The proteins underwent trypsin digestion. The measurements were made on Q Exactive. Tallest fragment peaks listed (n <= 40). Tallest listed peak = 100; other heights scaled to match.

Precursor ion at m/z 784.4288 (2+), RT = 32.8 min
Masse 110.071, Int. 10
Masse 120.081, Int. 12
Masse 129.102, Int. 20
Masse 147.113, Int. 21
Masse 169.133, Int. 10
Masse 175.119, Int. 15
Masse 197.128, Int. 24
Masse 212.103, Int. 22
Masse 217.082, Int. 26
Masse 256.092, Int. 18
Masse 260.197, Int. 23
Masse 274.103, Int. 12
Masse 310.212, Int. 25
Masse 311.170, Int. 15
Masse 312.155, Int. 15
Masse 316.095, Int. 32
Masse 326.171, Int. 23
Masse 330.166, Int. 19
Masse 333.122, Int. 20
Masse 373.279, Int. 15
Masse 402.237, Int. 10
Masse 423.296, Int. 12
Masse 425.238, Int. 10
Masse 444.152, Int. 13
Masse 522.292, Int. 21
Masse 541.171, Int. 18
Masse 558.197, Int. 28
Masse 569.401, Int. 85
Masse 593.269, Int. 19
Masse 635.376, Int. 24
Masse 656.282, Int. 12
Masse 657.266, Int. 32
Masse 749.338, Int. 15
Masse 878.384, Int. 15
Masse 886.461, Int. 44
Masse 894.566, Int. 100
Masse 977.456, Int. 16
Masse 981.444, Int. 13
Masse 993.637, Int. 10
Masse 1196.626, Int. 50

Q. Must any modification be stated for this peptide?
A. Yes, the peptide has oxidation on M3.

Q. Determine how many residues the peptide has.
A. It has 14 residues.

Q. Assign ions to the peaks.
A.
147.113 y(1)
260.197 y(2)
373.279 y(3)
569.401 y(5)
894.566 y(8)
993.637 y(9)
333.122 b(3)
129.102 y(1)-H2O
316.095 b(3)-NH3
444.152 b(4)-NH3
558.197 b(5)-NH3
656.282 b(6)-H2O
657.266 b(6)-NH3
981.444 b(9)-H2O
169.133 int VP-CO
197.128 int VP
310.212 int VPI
311.170 int NVP
312.155 int DPV
326.171 int PID
423.296 int PVLI
425.238 int VPID
522.292 int PIDPV
635.376 int PIDPVL

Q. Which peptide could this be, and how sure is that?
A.
1. QGM[+15.9949]QNVPIDPVLIK - near certain

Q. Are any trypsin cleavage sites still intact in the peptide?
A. None present.

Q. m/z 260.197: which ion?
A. Ion y(2) is the peak at m/z 260.197: the last 2 residues (IK), charge 1+.